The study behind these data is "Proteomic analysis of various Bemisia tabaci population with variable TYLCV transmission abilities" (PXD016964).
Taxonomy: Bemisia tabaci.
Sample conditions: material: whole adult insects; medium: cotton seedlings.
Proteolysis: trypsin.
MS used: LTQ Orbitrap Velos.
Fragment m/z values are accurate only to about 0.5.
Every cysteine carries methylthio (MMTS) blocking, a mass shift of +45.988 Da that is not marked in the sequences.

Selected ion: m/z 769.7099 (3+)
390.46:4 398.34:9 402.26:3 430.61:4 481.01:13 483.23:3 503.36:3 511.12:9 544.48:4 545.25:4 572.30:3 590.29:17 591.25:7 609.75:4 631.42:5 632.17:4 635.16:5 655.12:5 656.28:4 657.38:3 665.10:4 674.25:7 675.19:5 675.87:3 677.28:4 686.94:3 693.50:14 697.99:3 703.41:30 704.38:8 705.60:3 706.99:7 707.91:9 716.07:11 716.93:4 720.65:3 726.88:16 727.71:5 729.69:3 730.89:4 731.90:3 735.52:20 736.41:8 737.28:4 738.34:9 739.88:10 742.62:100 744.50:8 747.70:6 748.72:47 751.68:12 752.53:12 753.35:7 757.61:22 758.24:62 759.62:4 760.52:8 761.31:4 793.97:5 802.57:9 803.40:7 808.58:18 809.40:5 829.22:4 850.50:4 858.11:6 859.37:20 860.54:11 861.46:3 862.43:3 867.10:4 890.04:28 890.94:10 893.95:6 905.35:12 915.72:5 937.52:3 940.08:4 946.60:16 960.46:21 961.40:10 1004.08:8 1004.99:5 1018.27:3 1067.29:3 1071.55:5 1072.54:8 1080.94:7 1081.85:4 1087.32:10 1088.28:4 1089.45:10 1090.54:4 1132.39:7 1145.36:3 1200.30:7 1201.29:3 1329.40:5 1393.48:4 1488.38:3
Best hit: EGNDLYHEM[Oxidation]IETGVISLKDK
P(correct): 99%
Mods: oxidation on M9; Calculated mass: 2306.1100 Da; Cleavages seen: 12 of 19; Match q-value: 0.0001; From protein: ATP synthase subunit beta (BEMITA_LOCUS2140, A0A9P0A2J4); Position in protein: 234-253; Observed mass: 2306.108 Da; Residues whose order the peaks leave open: E8-I10, T12-V14, L17-K20
Peak identities: y9²⁺ = 481.01 | y4 = 503.36 | b5-H2O = 511.12 | y10²⁺ = 545.25 | y5 = 590.29 | y5 M+1 = 591.25 | b10²⁺ = 609.75 | y6 = 703.41 | y6 M+1 = 704.38 | y18³⁺ = 707.91 | y19³⁺ = 726.88 | y13²⁺ = 739.88 | y7 or b14²⁺ = 802.57 | y14²⁺ = 808.58 | b7 = 829.22 | y8 or b15²⁺ = 859.37 | y15²⁺ = 890.04 | y16²⁺ = 946.60 | y9 = 960.46 | y9 M+1 = 961.40 | y17²⁺ = 1004.08 | b9-H2O = 1087.32 | y10 or y19²⁺ = 1089.45